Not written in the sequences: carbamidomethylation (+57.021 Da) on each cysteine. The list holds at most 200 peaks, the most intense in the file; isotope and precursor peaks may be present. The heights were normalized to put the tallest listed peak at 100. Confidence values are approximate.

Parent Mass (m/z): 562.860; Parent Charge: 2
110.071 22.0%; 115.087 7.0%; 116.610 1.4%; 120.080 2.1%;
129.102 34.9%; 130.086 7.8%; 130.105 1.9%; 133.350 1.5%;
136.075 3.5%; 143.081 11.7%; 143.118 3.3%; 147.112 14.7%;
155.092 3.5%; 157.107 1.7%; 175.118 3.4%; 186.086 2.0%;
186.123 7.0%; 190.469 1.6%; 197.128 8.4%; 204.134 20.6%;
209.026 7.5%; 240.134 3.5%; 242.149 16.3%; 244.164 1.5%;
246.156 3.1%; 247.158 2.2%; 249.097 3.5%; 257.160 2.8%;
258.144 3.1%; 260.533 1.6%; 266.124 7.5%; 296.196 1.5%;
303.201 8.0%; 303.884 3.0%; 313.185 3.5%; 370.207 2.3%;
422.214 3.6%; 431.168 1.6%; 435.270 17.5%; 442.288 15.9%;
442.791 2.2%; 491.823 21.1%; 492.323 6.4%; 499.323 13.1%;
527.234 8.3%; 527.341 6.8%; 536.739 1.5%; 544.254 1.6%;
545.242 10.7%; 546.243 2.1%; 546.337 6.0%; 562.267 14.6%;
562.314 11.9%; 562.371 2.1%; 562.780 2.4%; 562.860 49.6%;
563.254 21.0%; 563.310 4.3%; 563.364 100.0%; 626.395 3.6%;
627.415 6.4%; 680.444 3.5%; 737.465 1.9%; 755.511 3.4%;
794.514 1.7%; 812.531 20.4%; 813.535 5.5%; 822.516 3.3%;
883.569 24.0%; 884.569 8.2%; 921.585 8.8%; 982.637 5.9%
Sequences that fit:
1) AAVAGKKPVVGK (99%)
Mods: none; Bonds covered: 10 of 11; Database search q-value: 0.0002; Protein: Large ribosomal subunit protein uL4 (RPL4, P36578); Protein positions: 369-380; Species: Homo sapiens
Marked peaks:
ion	m/z
y1	147.112
y2	204.134
y3	303.201
y5	499.323
y6	627.415
y7	755.511
y8	812.531
y9	883.569
y9^2+	442.288
y10	982.637
y10^2+	491.823
y11^2+	527.341
b2	143.081
b3	242.149
b4	313.185
b5	370.207
b7	626.395
b9	822.516
b10	921.585
y1-H2O	129.102
y1-NH3	130.086
y2-H2O	186.123
a2	115.087
p^2+	562.860
internal-PV	197.128
internal-AGK	257.160
internal-PVV	296.196
y1-H2O isotope	130.105
y9^2+ isotope	442.791
y10^2+ isotope	492.323
y8 isotope	813.535
y9 isotope	884.569

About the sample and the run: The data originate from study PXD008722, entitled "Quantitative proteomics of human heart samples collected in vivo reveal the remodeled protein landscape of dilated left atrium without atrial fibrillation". Source organism: Homo sapiens. The sample: material: right atrium biopsy; clinical group: mitral valve regurgitation; fraction: 12. Proteolytic enzyme: trypsin. Acquisition details: instrument Q Exactive, fragmentation HCD.